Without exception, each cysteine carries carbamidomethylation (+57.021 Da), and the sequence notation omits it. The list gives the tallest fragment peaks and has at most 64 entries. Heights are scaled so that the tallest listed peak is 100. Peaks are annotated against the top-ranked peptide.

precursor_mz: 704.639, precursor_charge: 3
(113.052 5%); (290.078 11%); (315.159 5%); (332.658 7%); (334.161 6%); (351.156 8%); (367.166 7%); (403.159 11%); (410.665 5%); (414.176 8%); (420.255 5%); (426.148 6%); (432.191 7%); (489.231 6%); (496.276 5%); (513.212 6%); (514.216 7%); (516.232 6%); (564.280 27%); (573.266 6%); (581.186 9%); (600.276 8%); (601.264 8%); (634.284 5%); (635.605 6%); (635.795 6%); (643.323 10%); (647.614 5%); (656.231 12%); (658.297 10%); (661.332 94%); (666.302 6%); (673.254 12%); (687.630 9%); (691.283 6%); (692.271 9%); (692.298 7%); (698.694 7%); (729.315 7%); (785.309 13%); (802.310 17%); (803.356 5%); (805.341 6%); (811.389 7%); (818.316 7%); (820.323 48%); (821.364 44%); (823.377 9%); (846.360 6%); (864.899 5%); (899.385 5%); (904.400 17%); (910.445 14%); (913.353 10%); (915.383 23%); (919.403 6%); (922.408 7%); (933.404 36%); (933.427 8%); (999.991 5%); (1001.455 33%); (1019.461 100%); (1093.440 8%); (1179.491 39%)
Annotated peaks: 290.078 (internal CE) | 414.176 (internal CPGV) | 513.212 (internal PTCPG) | 564.280 (y5) | 601.264 (internal PTCEI) | 643.323 (y6-H2O) | 661.332 (y6) | 691.283 (b6) | 802.310 (b7-H2O) | 803.356 (y7-H2O) | 820.323 (b7) | 821.364 (y7) | 904.400 (y8-H2O) | 922.408 (y8) | 933.404 (b8) | 1001.455 (y9-H2O) | 1019.461 (y9) | 1093.440 (b9) | 1179.491 (y10)
Best match: FQGPTCEICPTCPGVCTK
Chance of being right: 0.90
Could also be: none
Modified residues: only the fixed ones | Elemental formula: C87H138N24O29S4 | Explained intensity: 60% | Cleavages seen: 8 of 17 | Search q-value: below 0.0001 | Residues whose order the peaks leave open: F1-C6, G14-K18

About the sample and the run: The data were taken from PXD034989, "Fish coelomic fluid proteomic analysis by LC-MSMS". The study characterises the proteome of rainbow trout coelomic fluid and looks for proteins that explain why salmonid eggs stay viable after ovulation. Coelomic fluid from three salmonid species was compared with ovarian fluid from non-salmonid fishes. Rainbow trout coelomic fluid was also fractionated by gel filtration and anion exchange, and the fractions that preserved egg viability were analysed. Proteins were subjected to digestion with trypsin. Mass spectrometer: timsTOF Pro.